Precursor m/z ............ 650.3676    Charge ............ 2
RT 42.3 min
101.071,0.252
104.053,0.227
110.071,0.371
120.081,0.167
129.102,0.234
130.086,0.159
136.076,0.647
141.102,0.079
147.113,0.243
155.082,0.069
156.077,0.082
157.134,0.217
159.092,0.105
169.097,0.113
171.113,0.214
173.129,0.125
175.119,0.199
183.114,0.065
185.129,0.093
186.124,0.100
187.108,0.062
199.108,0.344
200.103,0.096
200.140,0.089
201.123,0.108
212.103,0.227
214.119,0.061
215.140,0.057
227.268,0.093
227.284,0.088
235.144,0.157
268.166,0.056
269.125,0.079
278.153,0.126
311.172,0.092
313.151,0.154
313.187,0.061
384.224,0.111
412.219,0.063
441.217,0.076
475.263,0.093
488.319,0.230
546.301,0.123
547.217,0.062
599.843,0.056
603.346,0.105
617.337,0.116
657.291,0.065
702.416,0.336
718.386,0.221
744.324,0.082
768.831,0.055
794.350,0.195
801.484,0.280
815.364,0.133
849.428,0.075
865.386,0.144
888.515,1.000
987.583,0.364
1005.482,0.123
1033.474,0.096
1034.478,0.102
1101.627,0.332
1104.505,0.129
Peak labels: 171.113 [a2], 175.119 [y1], 199.108 [b2], 311.172 [int. PNV], 313.151 [b3], 384.224 [a4], 412.219 [b4], 488.319 [y4], 599.843 [y11^2], 603.346 [y5], 702.416 [y6], 801.484 [y7], 888.515 [y8], 987.583 [y9], 1101.627 [y10]
Match: TPNVSVVDLTVR
Estimated probability: 0.99
PTMs: none; Calculated mass: 1298.7194 Da; Error: +0.9 ppm; Explained intensity: 37%; Precursor neutral mass: 1298.721 Da; Termini: one end was not made by the enzyme; Order taken from the database: L9-V11

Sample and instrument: The proteins underwent trypsin digestion. The data were collected using HCD fragmentation.